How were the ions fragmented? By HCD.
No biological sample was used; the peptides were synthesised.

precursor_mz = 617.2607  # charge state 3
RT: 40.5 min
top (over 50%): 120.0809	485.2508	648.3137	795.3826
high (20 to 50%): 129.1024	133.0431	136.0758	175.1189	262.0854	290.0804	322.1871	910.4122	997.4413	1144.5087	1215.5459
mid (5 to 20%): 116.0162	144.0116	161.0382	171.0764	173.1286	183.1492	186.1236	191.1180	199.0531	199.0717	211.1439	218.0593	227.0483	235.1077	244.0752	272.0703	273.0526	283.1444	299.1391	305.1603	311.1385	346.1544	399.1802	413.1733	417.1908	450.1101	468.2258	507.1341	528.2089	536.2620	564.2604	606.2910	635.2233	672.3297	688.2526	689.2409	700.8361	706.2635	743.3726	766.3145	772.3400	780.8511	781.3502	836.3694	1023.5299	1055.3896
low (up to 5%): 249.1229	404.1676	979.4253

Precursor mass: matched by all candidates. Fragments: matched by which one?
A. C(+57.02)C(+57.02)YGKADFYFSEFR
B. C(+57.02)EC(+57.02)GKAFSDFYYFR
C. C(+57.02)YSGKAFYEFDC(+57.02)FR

B, C(+57.02)EC(+57.02)GKAFSDFYYFR.

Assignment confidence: 99%
Identified fragments: 120.08: Imm-F, 648.31: y4, 485.25: y3, 795.38: y5, 262.09: a2, 136.08: Imm-Y, 133.04: a1, 997.44: y7, 290.08: b2, 910.41: y6, 175.12: y1, 322.19: y2, 1144.51: y8, 1215.55: y9, 781.35: y12(2+) M+1, 346.15: int C(+57.02)GK, 780.85: y12(2+), 186.12: int GK, 450.11: b3, 706.26: b6, 417.19: int C(+57.02)GKA, 283.14: int FY-28, 235.11: int FS, 305.16: y2-17, 689.24: b6-17, 1055.39: b9, 468.23: y3-17, 311.14: int FY, 218.06: int C(+57.02)G, 272.07: b2-18, 688.25: b6-18, 635.22: b5, 507.13: b4, 700.84: y11(2+), 672.33: y10(2+), 836.37: y13-18(2+), 772.34: y12-17(2+), 979.43: y7-18